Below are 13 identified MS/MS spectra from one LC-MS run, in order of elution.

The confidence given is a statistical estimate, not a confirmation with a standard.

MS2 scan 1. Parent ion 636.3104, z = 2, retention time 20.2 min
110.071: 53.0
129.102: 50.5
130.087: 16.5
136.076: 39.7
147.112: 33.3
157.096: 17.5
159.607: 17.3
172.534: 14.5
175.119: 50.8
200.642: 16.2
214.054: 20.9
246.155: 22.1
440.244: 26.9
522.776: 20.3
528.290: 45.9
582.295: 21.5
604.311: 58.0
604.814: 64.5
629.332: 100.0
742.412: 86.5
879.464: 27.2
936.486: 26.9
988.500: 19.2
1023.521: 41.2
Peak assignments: 110.071 imm. H, 175.119 y1, 246.155 y2, 440.244 y8++, 528.290 y5, 604.311 p-CH4SO++, 604.814 p-CH4SO++ M+1, 629.332 y6, 742.412 y7, 879.464 y8, 936.486 y9, 1023.521 y10
Top hit: TM[Oxidation]SGHLTGPQAR (confident, 99%)
Mods: oxidation on M2; Chemical formula: C51H86N18O18S; Monoisotopic mass: 1270.6088 Da; Intensity explained: 68%; From protein: Intersectin-1 (ITSN1, Q15811); Residues: 235-246

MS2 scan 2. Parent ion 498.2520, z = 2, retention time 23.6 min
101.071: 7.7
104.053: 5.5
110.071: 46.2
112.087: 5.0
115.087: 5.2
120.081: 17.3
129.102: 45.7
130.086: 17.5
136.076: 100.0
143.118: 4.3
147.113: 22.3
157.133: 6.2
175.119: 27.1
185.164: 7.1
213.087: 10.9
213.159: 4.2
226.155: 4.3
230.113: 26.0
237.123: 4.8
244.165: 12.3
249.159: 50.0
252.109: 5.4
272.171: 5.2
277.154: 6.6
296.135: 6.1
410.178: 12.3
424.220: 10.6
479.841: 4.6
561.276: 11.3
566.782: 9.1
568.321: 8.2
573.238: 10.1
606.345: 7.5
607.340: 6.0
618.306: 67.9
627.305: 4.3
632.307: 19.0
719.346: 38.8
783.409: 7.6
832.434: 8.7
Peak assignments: 110.071 imm. H, 129.102 y1-H2O, 130.086 y1-NH3, 136.076 imm. Y, 147.113 y1, 249.159 a2, 252.109 int. HN, 277.154 b2, 296.135 int. SAH, 410.178 int. SAHN, 424.220 y3, 561.276 y4, 719.346 y6, 832.434 y7
Top hit: YLSAHNYK (confident, 99%)
Mods: none; Chemical formula: C46H66N12O13; Monoisotopic mass: 994.4872 Da; Intensity explained: 56%; From protein: Mechanosensitive cation channel TMEM63B (TMEM63B, Q5T3F8); Residues: 735-742

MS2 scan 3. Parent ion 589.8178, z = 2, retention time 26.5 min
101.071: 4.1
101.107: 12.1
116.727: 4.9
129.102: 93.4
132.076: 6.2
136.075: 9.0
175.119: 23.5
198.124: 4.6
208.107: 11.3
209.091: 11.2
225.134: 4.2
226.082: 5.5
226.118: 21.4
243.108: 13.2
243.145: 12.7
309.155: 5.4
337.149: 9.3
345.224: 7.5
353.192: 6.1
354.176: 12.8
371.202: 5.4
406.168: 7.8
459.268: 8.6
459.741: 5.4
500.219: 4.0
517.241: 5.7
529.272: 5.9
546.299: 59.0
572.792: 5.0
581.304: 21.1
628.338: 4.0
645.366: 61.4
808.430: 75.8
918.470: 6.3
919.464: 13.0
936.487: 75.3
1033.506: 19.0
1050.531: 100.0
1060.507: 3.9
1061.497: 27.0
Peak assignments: 101.071 imm. Q, 101.107 a1, 136.075 imm. Y, 175.119 y1, 225.134 b2-H2O, 226.118 b2-NH3, 243.108 int. NQ, 243.145 b2, 345.224 y3, 353.192 b3-H2O, 354.176 b3-NH3, 371.202 b3, 459.268 y4, 459.741 y8-H2O++, 517.241 b4-NH3, 529.272 y5-NH3, 546.299 y5, 581.304 p-NH3++, 628.338 y6-NH3, 645.366 y6, 808.430 y7, 918.470 y8-H2O, 919.464 y8-NH3, 936.487 y8, 1033.506 y9-NH3, 1050.531 y9
Top hit: KNQYVSNGLR (confident, 99%)
Mods: none; Chemical formula: C50H83N17O16; Monoisotopic mass: 1177.6204 Da; Intensity explained: 75%; From protein: Spondin-2 (SPON2, Q9BUD6); Residues: 86-95

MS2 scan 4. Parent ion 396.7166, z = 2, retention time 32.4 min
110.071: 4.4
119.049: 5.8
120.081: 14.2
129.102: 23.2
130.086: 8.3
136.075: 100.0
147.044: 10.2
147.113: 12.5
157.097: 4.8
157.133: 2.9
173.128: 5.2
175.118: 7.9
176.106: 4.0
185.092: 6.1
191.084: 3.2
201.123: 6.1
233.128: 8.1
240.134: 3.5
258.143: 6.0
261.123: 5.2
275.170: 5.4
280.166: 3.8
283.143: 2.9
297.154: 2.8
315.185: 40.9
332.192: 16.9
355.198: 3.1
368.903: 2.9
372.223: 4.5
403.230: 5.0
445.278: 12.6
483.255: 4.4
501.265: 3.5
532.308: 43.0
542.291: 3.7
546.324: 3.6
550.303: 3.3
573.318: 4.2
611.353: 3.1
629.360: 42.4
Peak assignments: 129.102 y1-H2O, 130.086 y1-NH3, 136.075 imm. Y, 147.113 y1, 157.097 int. PS-CO, 173.128 int. SL-CO, 185.092 int. PS, 201.123 int. SL, 233.128 a2, 258.143 y2-NH3, 261.123 b2, 275.170 y2, 315.185 y6++, 332.192 y3, 355.198 int. PSLG, 445.278 y4, 483.255 int. PSLGQ, 532.308 y5, 611.353 y6-H2O, 629.360 y6
Top hit: YPSLGQK (fairly confident, 90%)
Mods: none; Chemical formula: C36H57N9O11; Monoisotopic mass: 791.4178 Da; Intensity explained: 79%

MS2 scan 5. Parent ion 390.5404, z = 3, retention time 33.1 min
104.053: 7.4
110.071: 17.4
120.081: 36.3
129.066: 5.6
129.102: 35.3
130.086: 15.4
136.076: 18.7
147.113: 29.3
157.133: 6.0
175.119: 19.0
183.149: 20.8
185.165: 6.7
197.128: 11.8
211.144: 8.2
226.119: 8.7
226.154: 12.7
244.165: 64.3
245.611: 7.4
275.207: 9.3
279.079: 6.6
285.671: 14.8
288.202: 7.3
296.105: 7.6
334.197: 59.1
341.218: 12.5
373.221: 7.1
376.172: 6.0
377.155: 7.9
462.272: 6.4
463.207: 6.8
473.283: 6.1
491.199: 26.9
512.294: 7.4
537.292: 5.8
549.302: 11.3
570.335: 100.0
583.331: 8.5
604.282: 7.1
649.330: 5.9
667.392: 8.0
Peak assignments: 110.071 imm. H, 120.081 imm. F, 129.102 y1-H2O, 130.086 y1-NH3, 147.113 y1, 226.154 y2-H2O, 244.165 y2, 245.611 b4-H2O++, 373.221 y3-H2O, 376.172 b3-H2O, 377.155 b3-NH3, 462.272 y4, 491.199 b4-NH3, 549.302 y5, 604.282 b5-NH3
Top hit: QQHNLSAFPK (fairly confident, 90%)
Mods: none; Chemical formula: C52H80N16O15; Monoisotopic mass: 1168.5989 Da; Intensity explained: 43%; From protein: Brefeldin A-inhibited guanine nucleotide-exchange protein 3 (ARFGEF3, Q5TH69); Residues: 2034-2043

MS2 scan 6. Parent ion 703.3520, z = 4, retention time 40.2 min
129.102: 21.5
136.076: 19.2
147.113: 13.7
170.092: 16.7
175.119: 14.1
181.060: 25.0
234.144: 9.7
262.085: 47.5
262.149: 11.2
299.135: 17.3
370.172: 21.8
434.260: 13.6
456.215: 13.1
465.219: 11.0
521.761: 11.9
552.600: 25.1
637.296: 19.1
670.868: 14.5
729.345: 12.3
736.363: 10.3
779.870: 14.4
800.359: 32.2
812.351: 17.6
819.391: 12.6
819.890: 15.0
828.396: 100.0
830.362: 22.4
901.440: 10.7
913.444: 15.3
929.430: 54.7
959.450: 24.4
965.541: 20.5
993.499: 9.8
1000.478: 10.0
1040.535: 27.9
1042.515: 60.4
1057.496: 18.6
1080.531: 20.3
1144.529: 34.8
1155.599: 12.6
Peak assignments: 129.102 y1-H2O, 147.113 y1, 234.144 y2, 434.260 y4, 456.215 b9-H2O++, 465.219 b9++, 521.761 b10++, 552.600 y15+++, 729.345 y13++, 779.870 y14++, 812.351 b8-H2O, 819.391 y15-H2O++, 819.890 y15-NH3++, 828.396 y15++, 830.362 b8, 901.440 a9, 929.430 b9, 1040.535 y9, 1042.515 b10, 1155.599 b11
Top hit: GTRPEDSSVLIPTDNSTPHKEDLSSK (fairly confident, 90%)
Mods: none; Chemical formula: C117H192N34O46; Monoisotopic mass: 2809.3730 Da; Intensity explained: 54%

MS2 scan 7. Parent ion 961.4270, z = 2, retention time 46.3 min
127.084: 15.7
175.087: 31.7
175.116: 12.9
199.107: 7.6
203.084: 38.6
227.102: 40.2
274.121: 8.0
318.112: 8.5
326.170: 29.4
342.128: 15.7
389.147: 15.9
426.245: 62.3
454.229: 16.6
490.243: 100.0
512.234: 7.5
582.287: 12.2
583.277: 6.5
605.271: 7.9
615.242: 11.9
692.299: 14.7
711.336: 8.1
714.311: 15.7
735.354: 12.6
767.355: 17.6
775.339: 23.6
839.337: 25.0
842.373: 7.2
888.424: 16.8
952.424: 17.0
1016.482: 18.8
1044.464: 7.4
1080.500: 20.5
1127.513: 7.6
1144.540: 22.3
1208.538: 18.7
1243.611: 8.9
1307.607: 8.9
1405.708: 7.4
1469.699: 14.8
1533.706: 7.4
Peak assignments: 175.087 a2, 175.116 y1, 199.107 int. PE-CO, 203.084 b2, 227.102 int. PE, 274.121 b3, 318.112 int. MAD, 326.170 int. PEV, 342.128 int. DPE, 389.147 b4, 426.245 y4-CH4SO, 454.229 int. PEVQ, 490.243 y4, 582.287 int. PEVQQ, 605.271 y5, 615.242 b6, 692.299 y6, 714.311 b7, 735.354 y13-CH4SO++, 767.355 y13++, 775.339 y7-CH4SO, 839.337 y7, 842.373 b8, 888.424 y8-CH4SO, 952.424 y8, 1016.482 y9-CH4SO, 1144.540 y10-CH4SO, 1208.538 y10, 1243.611 y11-CH4SO, 1307.607 y11, 1469.699 y13-CH4SO, 1533.706 y13
Top hit: AMADPEVQQIM[Oxidation]SDPAM[Oxidation]R (confident, 99%)
Mods: oxidation on M11 and oxidation on M16; Chemical formula: C77H128N22O29S3; Monoisotopic mass: 1920.8380 Da; Intensity explained: 89%; From protein: Stress-induced-phosphoprotein 1 (STIP1, P31948); Residues: 489-505

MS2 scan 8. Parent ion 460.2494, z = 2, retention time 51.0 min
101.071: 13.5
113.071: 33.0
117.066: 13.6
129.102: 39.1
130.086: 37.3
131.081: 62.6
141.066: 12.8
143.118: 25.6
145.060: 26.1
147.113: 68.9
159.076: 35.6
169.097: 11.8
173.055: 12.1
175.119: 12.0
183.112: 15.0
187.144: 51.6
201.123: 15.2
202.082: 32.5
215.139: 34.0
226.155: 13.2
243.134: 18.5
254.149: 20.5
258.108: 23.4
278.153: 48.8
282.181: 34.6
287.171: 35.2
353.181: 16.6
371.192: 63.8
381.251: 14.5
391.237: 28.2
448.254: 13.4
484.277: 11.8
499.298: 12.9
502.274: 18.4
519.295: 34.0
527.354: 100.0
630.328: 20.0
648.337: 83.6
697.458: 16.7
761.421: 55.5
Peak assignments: 101.071 imm. Q, 129.102 y1-H2O, 130.086 y1-NH3, 131.081 a2, 141.066 b2-H2O, 147.113 y1, 159.076 b2, 187.144 int. TL-CO, 215.139 int. TL, 243.134 int. LE, 254.149 b3-H2O, 258.108 int. EQ, 278.153 y2, 353.181 int. LEQ-H2O, 371.192 int. LEQ, 391.237 y3, 484.277 int. LEQI, 519.295 y4, 630.328 y5-H2O, 648.337 y5, 761.421 y6
Top hit: GTLEQIMK (confident, 99%)
Mods: none; Chemical formula: C39H70N10O13S; Monoisotopic mass: 918.4845 Da; Intensity explained: 63%

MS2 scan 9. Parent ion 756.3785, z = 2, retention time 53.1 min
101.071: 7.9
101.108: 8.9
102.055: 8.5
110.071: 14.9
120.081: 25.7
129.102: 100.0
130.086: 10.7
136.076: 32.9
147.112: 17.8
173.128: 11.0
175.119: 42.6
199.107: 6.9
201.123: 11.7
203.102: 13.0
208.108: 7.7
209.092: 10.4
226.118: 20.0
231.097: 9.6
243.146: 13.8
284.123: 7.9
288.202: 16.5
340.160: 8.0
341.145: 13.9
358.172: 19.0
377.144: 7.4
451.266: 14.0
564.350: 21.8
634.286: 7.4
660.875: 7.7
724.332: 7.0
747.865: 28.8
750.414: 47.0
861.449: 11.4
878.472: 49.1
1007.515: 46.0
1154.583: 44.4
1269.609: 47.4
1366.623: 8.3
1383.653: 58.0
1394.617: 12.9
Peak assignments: 101.071 imm. Q, 101.108 a1, 102.055 imm. E, 120.081 imm. F, 136.076 imm. Y, 175.119 y1, 226.118 b2-NH3, 243.146 b2, 288.202 y2, 340.160 b3-H2O, 341.145 b3-NH3, 358.172 b3, 377.144 int. NDF, 451.266 y3, 564.350 y4, 634.286 b5, 747.865 p-NH3++, 750.414 y6, 861.449 y7-NH3, 878.472 y7, 1007.515 y8, 1154.583 y9, 1269.609 y10, 1366.623 y11-NH3, 1383.653 y11
Top hit: KNDFEQGELYLR (confident, 99%)
Mods: none; Chemical formula: C67H102N18O22; Monoisotopic mass: 1510.7416 Da; Intensity explained: 71%; From protein: Serine beta-lactamase-like protein LACTB, mitochondrial (LACTB, P83111); Residues: 284-295

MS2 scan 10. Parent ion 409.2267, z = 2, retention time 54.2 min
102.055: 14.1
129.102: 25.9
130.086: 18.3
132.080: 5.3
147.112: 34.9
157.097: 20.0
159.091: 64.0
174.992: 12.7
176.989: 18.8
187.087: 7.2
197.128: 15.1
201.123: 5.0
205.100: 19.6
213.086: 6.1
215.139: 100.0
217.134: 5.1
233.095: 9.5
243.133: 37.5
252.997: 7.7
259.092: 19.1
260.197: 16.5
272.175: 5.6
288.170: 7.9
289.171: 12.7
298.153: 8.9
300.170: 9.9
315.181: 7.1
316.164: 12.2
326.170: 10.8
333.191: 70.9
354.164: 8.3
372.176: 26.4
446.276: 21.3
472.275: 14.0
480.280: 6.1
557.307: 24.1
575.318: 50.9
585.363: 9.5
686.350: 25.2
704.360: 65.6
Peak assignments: 129.102 y1-H2O, 130.086 y1-NH3, 147.112 y1, 205.100 a2, 233.095 b2, 260.197 y2, 472.275 y4, 585.363 y5
Top hit: TMLPDLK (fairly confident, 90%)
Mods: none; Chemical formula: C36H64N8O11S; Monoisotopic mass: 816.4415 Da; Intensity explained: 17%; From protein: Protein diaphanous homolog 2 (DIAPH2, O60879); Residues: 360-366

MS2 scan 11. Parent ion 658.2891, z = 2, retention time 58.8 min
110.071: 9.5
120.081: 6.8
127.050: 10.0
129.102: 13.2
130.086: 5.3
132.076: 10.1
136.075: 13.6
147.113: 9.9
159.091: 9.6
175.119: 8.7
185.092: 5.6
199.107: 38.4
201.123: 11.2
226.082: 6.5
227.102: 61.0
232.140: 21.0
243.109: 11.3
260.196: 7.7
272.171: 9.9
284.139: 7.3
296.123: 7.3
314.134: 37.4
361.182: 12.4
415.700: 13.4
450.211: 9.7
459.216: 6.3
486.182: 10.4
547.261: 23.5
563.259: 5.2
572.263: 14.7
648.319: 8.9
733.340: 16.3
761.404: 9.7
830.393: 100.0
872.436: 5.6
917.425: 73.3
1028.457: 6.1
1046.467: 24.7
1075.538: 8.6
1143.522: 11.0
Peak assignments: 159.091 imm. W, 175.119 y1, 185.092 int. SP, 199.107 int. PE-CO, 227.102 int. PE, 232.140 y2, 284.139 int. PW, 296.123 int. PES-H2O, 314.134 int. PES, 361.182 y3, 415.700 y6++, 450.211 y7-H2O++, 459.216 y7++, 486.182 b5, 547.261 y4, 563.259 y9-H2O++, 572.263 y9++, 733.340 y5, 830.393 y6, 917.425 y7, 1028.457 y8-H2O, 1046.467 y8, 1143.522 y9
Top hit: GDPESPWWEGR (confident, 99%)
Mods: none; Chemical formula: C59H78N16O19; Monoisotopic mass: 1314.5629 Da; Intensity explained: 77%; From protein: Guanine nucleotide exchange factor VAV2 (VAV2, P52735); Residues: 622-632

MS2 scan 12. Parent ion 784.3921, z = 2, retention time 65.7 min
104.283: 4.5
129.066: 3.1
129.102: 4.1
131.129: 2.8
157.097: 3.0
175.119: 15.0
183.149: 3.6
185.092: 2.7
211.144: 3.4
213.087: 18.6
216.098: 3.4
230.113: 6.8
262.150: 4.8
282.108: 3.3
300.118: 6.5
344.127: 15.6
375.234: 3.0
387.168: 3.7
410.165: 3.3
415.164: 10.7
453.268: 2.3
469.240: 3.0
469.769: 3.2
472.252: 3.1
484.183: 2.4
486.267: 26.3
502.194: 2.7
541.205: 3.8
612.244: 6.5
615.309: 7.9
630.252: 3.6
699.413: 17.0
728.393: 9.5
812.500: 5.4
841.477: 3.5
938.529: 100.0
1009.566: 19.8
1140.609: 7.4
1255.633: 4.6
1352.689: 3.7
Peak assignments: 129.066 b2, 157.097 int. SP-CO, 175.119 y1, 183.149 int. PI-CO, 185.092 int. SP, 211.144 int. PI, 213.087 int. PD, 216.098 b3, 282.108 int. SPD-H2O, 300.118 int. SPD, 344.127 int. PDM, 410.165 b5-H2O, 415.164 int. PDMA, 453.268 int. PILE, 469.240 y4-NH3, 469.769 y8++, 486.267 y4, 541.205 b6-H2O, 612.244 b7-H2O, 615.309 y5, 630.252 b7, 728.393 y6, 841.477 y7, 938.529 y8, 1009.566 y9, 1140.609 y10, 1255.633 y11, 1352.689 y12
Top hit: GASPDMAPILEPVDR (confident, 99%)
Mods: none; Chemical formula: C67H110N18O23S; Monoisotopic mass: 1566.7712 Da; Intensity explained: 83%; From protein: Protein prune homolog 2 (PRUNE2, Q8WUY3); Residues: 2209-2223

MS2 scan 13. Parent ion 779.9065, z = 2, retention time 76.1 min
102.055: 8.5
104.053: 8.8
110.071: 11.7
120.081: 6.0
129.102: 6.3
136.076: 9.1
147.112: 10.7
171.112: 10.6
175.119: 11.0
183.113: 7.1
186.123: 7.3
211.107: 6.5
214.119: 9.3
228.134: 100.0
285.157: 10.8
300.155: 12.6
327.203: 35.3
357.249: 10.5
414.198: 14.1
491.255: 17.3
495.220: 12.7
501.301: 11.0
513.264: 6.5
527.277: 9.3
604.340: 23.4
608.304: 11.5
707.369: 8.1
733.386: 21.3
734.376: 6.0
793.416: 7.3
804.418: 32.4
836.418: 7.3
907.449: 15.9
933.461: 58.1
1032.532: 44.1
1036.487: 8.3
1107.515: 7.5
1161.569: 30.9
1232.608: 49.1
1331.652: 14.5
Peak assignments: 102.055 imm. E, 171.112 int. VA, 175.119 y1, 186.123 int. NV-CO, 211.107 b2-NH3, 214.119 int. NV, 228.134 b2, 285.157 int. NVA, 300.155 int. VAE, 327.203 b3, 414.198 int. NVAE, 491.255 y4, 527.277 b5, 604.340 y5, 733.386 y6, 804.418 y7, 933.461 y8, 1032.532 y9, 1161.569 y10, 1232.608 y11
Top hit: INVAEVEAELSQTR (confident, 99%)
Mods: none; Chemical formula: C65H111N19O25; Monoisotopic mass: 1557.7999 Da; Intensity explained: 73%; From protein: Zinc finger and BTB domain-containing protein 37 (ZBTB37, Q5TC79); Residues: 129-142

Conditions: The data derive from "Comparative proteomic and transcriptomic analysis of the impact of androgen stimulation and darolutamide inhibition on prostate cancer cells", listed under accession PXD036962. Species of origin: Homo sapiens. The sample: strain: VCaP; material: prostate cancer cell line. The peptides come from proteins digested with trypsin. Fragmentation was carried out by HCD, with Q Exactive Plus as the instrument.